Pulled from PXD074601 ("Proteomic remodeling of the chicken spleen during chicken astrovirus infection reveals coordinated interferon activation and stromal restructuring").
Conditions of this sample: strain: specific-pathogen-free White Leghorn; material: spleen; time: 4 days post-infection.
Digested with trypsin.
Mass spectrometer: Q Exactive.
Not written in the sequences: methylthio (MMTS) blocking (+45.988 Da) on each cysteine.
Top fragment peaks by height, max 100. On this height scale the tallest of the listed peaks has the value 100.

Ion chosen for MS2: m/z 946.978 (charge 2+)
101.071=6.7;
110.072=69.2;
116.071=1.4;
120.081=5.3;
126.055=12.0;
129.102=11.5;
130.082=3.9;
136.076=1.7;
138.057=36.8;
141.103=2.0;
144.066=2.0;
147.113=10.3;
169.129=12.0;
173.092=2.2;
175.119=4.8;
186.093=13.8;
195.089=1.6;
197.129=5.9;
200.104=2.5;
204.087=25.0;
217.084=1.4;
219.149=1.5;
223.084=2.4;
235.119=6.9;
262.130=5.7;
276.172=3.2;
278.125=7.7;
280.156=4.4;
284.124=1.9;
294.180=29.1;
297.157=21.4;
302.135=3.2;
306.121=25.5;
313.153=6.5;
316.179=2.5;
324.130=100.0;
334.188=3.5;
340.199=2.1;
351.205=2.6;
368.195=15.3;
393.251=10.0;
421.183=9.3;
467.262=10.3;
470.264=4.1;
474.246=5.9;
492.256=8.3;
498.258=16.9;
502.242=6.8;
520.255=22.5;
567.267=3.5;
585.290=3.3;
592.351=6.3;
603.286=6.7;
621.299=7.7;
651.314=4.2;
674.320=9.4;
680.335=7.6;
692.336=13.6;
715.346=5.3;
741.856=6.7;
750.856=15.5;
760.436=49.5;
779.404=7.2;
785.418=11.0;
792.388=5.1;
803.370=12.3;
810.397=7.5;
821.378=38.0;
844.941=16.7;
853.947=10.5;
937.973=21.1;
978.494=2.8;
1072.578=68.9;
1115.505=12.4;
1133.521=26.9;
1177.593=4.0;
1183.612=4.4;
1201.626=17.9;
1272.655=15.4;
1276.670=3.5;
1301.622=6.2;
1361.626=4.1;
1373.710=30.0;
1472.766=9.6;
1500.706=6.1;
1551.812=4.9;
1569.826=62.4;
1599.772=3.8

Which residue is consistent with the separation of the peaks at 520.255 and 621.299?
Between the peaks lies a gap of 101.044, matching threonine (T), for which the residue mass is 101.048.

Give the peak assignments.
147.113 [y1 +K], 294.180 [y2 +F], 393.251 [y3 +V], 592.351 [y5 +QA], 760.436 [y7 +PA], 1072.578 [y10 +PSQ], 1201.626 [y11 +E], 1272.655 [y12 +A], 1373.710 [y13 +T], 1472.766 [y14 +V], 1569.826 [y15 +P], 785.418 [y15^2], 853.947 [y16^2 +H], 324.130 [b3 +EGH], 421.183 [b4 +P], 520.255 [b5 +V], 621.299 [b6 +T], 692.336 [b7 +A], 821.378 [b8 +E], 1133.521 [b11 +PSQ], 567.267 [b11^2], 1301.622 [b13 +PA], 651.314 [b13^2], 715.346 [b14^2 +Q], 1500.706 [b15 +A], 750.856 [b15^2], 1599.772 [b16 +V], 129.102 [y1-H2O], 276.172 [y2-H2O], 1183.612 [y11-H2O], 1551.812 [y15-H2O], 844.941 [y16-H2O^2], 306.121 [b3-H2O], 502.242 [b5-H2O], 603.286 [b6-H2O], 674.320 [b7-H2O], 803.370 [b8-H2O], 1115.505 [b11-H2O], 741.856 [b15-H2O^2], 492.256 [a5], 937.973 [precursor-H2O^2], 173.092 [internal TA], 195.089 [internal GH], 197.129 [internal PV], 200.104 [internal AQ], 235.119 [internal HP], 284.124 [internal TAE-H2O], 297.157 [internal QPA], 302.135 [internal TAE], 313.153 [internal PSQ], 334.188 [internal HPV], 368.195 [internal PAQA], 467.262 [internal PAQAV], 498.258 [internal PVTAE], 101.071 [Imm-Q], 110.072 [Imm-H], 120.081 [Imm-F]

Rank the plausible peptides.
EGHPVTAEPSQPAQAVFK (almost certain, 99%)

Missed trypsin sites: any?
Zero missed sites.

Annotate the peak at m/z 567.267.
At m/z 567.267 the ion is b11^2, which denotes the first 11 residues (EGHPVTAEPSQ), charge 2+.

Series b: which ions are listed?
b3, b4, b5, b6, b7, b8, b11, b13, b14, b15 and b16.